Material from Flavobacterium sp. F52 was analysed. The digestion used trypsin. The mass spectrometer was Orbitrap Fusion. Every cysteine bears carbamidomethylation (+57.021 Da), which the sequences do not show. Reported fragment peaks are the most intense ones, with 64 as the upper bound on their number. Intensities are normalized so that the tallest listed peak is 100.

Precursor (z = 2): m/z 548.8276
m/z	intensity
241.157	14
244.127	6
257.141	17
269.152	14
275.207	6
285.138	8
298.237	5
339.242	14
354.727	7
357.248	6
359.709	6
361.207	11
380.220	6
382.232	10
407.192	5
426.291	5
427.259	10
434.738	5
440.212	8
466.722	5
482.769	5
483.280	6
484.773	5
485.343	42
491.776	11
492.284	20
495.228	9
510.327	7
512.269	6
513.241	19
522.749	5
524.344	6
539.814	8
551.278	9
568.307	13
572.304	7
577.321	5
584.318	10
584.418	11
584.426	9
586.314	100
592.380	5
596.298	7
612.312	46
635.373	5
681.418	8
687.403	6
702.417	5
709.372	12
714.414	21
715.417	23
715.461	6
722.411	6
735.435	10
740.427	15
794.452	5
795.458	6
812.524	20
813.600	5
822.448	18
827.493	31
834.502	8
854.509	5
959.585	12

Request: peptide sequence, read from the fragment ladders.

The uncharged mass of the precursor at m/z 548.8276 (2+) is 1095.641 Da.

Stepping through the y ions from the C-terminus, beginning from water plus a proton (19.018):
y2 275.207: +256.189 = tentatively K + K
y4 485.343: +210.136 = a gap that could be L/I + P
y5 584.418: +99.075 = V
y7 812.524: +228.106 = a gap that could be D + L/I, or E + V, or M + P
y8 959.585: +147.061 = F
Gap from the last y ion to MH+: 137.06 = H

b series, N-terminal end first, starting from the mass of a proton (1.007):
b2 285.138: +284.131 = a gap that could be F + H
b4 513.241: +228.103 = a gap that could be D + L/I, or E + V, or M + P, or N + N
b5 612.312: +99.071 = V
b6 709.372: +97.060 = P
b7 822.448: +113.076 = L/I
Gap from the last b ion to MH+ - H2O: 256.19 = tentatively K + K

From these steps alone: HF(228.103 Da)VPL(256.189 Da). Each L may be isoleucine.

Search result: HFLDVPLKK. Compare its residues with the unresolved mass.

228.103 Da is LD, whose residues add up to 228.111.
256.189 Da is KK, whose residues add up to 256.190.
Calculated mass 1095.644 Da; observed 1095.641 Da.

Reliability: 99%
Fragment annotation:
m/z 257.14: a2+
m/z 275.21: y2+
m/z 285.14: b2+
m/z 485.34: y4+
m/z 495.23: b4-H2O+
m/z 513.24: b4+
m/z 539.81: parent-H2O++
m/z 584.32: a5+
m/z 584.42: y5+
m/z 612.31: b5+
m/z 681.42: y6-H2O+
m/z 709.37: b6+
m/z 794.45: a7+
m/z 812.52: y7+
m/z 822.45: b7+
m/z 959.59: y8+